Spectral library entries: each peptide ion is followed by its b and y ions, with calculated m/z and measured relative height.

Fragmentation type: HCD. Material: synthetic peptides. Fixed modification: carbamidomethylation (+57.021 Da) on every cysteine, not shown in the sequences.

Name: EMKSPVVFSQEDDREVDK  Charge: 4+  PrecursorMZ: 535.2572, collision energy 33
(147.113 0.41) [y1]
(262.140 0.15) [y2]
(287.139 0.06) [b5²⁺]
(336.673 0.02) [b6²⁺]
(361.208 0.03) [y3]
(381.193 0.07) [y6²⁺]
(386.207 0.02) [b7²⁺]
(389.185 0.03) [b3]
(438.707 0.02) [y7²⁺]
(456.541 0.03) [y11³⁺]
(476.217 0.06) [b4]
(490.251 0.02) [y4]
(503.228 0.08) [y8²⁺]
(567.257 0.20) [y9²⁺]
(573.270 0.08) [b5]
(610.773 0.96) [y10²⁺]
(646.352 0.11) [y5]
(672.339 0.31) [b6]
(684.307 1.00) [y11²⁺]
(733.842 0.37) [y12²⁺]
(761.379 0.08) [y6]
(771.407 0.09) [b7]
(783.376 0.02) [y13²⁺]
(831.902 0.02) [y14²⁺]
(876.406 0.07) [y7]
(1005.448 0.09) [y8]
(1133.507 0.03) [y9]
(1220.539 0.06) [y10]

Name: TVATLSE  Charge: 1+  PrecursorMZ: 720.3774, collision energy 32
(148.060 0.07) [y1]
(201.123 1.00) [b2]
(235.092 0.61) [y2]
(272.160 0.53) [b3]
(348.177 0.15) [y3]
(373.208 0.68) [b4]
(449.224 0.07) [y4]
(486.292 0.07) [b5]
(520.261 0.06) [y5]
(573.324 0.03) [b6]

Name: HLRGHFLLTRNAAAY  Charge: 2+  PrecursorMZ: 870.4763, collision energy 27
(182.081 0.06) [y1]
(251.150 0.29) [b2]
(407.251 0.42) [b3]
(431.246 0.08) [b7²⁺]
(464.273 0.10) [b4]
(487.788 0.11) [b8²⁺]
(601.332 0.14) [b5]
(616.362 0.41) [b10²⁺]
(673.384 0.37) [b11²⁺]
(708.902 0.14) [b12²⁺]
(744.421 0.20) [b13²⁺]
(745.405 0.38) [y13²⁺]
(748.400 0.10) [b6]
(779.939 0.67) [b14²⁺]
(801.947 0.22) [y14²⁺]
(861.484 1.00) [b7]
(879.468 0.11) [y8]
(974.568 0.25) [b8]
(992.552 0.13) [y9]
(1139.621 0.13) [y10]
(1276.680 0.11) [y11]
(1333.701 0.47) [y12]

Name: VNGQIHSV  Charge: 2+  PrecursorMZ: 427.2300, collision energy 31
(118.086 0.08) [y1]
(205.118 0.12) [y2]
(214.119 0.18) [b2]
(271.140 0.13) [b3]
(342.177 1.00) [y3]
(455.261 0.26) [y4]
(583.320 0.05) [y5]
(640.341 0.47) [y6]
(736.374 0.07) [b7]
(754.384 0.62) [y7]